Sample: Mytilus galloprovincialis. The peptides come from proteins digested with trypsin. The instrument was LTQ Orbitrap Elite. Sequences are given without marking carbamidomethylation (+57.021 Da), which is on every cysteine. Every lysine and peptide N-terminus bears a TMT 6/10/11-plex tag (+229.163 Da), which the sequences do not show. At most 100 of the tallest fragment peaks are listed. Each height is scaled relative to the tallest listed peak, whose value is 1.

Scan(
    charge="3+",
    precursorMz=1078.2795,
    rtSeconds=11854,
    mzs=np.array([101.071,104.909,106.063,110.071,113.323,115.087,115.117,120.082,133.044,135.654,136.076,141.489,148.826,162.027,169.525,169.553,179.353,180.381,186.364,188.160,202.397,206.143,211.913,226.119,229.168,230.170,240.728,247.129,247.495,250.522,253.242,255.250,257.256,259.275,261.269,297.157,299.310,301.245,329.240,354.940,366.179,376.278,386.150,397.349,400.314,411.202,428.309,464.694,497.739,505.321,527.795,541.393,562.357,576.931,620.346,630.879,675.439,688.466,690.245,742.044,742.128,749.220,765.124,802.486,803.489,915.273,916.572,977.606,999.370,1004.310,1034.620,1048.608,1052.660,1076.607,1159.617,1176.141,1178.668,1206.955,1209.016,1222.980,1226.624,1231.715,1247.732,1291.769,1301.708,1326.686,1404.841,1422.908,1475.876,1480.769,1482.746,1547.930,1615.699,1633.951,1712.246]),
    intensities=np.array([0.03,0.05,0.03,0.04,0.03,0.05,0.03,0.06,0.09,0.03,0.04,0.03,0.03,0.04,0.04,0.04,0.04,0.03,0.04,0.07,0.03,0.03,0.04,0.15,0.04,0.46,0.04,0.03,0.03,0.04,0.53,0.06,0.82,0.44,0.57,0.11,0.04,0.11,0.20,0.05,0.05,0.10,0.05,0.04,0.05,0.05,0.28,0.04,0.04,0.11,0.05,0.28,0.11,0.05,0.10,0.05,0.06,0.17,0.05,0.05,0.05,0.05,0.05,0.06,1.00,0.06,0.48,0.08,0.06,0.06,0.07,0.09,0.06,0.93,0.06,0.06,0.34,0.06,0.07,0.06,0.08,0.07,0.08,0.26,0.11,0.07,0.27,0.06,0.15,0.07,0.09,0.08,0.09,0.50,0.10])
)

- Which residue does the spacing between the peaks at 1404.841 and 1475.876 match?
  The two peaks differ by 71.035; this matches alanine (A), residue mass 71.037.

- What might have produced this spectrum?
  VVIFDLCPQANISAALLSNKDEK
Confidence in the match: 99%

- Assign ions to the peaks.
  101.07 → imm Q
120.08 → imm F
133.04 → imm C(cam)
226.12 → internal-PQ
230.17 → cleaved tag
297.16 → internal-PQA
301.25 → a1
329.24 → b1
376.28 → y1
386.15 → internal-CPQ
400.31 → a2
411.20 → internal-PQAN
428.31 → b2
505.32 → y2
541.39 → b3
620.35 → y3
688.47 → b4
803.49 → b5
916.57 → b6
977.61 → y4
1048.61 → a7
1076.61 → b7
1178.67 → y6
1291.77 → y7
1301.71 → b9
1404.84 → y8
1475.88 → y9
1633.95 → y11